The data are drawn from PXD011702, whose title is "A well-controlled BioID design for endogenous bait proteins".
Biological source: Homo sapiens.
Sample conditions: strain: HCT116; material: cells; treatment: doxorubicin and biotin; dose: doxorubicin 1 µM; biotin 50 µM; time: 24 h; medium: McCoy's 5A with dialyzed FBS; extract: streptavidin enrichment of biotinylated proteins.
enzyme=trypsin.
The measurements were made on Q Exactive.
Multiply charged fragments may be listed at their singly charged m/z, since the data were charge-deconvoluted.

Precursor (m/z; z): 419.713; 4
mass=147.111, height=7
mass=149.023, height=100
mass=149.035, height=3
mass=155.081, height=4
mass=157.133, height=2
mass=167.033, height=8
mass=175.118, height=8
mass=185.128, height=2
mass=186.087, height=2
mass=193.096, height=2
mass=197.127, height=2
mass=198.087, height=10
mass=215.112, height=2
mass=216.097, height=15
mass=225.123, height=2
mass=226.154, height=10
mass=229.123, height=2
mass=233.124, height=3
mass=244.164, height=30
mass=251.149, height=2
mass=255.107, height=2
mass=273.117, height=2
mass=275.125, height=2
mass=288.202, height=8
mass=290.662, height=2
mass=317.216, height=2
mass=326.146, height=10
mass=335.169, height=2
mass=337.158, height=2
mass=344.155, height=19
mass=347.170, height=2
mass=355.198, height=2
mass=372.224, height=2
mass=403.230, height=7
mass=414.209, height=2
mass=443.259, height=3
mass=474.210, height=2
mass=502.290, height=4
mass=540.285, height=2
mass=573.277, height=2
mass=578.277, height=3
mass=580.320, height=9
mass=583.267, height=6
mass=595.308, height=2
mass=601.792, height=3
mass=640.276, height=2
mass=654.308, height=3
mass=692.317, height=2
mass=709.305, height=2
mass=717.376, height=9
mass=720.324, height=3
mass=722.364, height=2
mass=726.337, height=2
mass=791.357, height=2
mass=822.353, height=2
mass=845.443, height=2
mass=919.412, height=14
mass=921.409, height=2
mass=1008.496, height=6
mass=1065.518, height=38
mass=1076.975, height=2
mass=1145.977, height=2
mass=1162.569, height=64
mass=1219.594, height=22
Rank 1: AGSQLGPGYQHHAQPK
Posterior probability: 99%
Modified residues: none
Protein's organism: Homo sapiens
Precursor neutral mass: 1674.823 Da
Identified fragments:
mass=147.111, height=7 = y1+
mass=149.023, height=100 = none
mass=149.035, height=3 = none
mass=155.081, height=4 = internal GP
mass=157.133, height=2 = none
mass=167.033, height=8 = none
mass=175.118, height=8 = none
mass=185.128, height=2 = none
mass=186.087, height=2 = none
mass=193.096, height=2 = none
mass=197.127, height=2 = none
mass=198.087, height=10 = b3-H2O+
mass=215.112, height=2 = none
mass=216.097, height=15 = b3+
mass=225.123, height=2 = none
mass=226.154, height=10 = y2-H2O+
mass=229.123, height=2 = none
mass=233.124, height=3 = none
mass=244.164, height=30 = y2+
mass=251.149, height=2 = none
mass=255.107, height=2 = internal GSQ-H2O
mass=273.117, height=2 = internal GSQ
mass=275.125, height=2 = internal HH
mass=288.202, height=8 = none
mass=290.662, height=2 = y5++
mass=317.216, height=2 = none
mass=326.146, height=10 = b4-H2O+
mass=335.169, height=2 = none
mass=337.158, height=2 = internal HAQ
mass=344.155, height=19 = b4+
mass=347.170, height=2 = none
mass=355.198, height=2 = y3-NH3+
mass=372.224, height=2 = y3+
mass=403.230, height=7 = none
mass=414.209, height=2 = none
mass=443.259, height=3 = y4+
mass=474.210, height=2 = none
mass=502.290, height=4 = none
mass=540.285, height=2 = none
mass=573.277, height=2 = y10-NH3++
mass=578.277, height=3 = none
mass=580.320, height=9 = y5+
mass=583.267, height=6 = none
mass=595.308, height=2 = none
mass=601.792, height=3 = y11-NH3++
mass=640.276, height=2 = none
mass=654.308, height=3 = none
mass=692.317, height=2 = none
mass=709.305, height=2 = none
mass=717.376, height=9 = y6+
mass=720.324, height=3 = none
mass=722.364, height=2 = y13-NH3++
mass=726.337, height=2 = none
mass=791.357, height=2 = none
mass=822.353, height=2 = none
mass=845.443, height=2 = none
mass=919.412, height=14 = none
mass=921.409, height=2 = none
mass=1008.496, height=6 = y8+
mass=1065.518, height=38 = y9+
mass=1076.975, height=2 = none
mass=1145.977, height=2 = none
mass=1162.569, height=64 = y10+
mass=1219.594, height=22 = y11+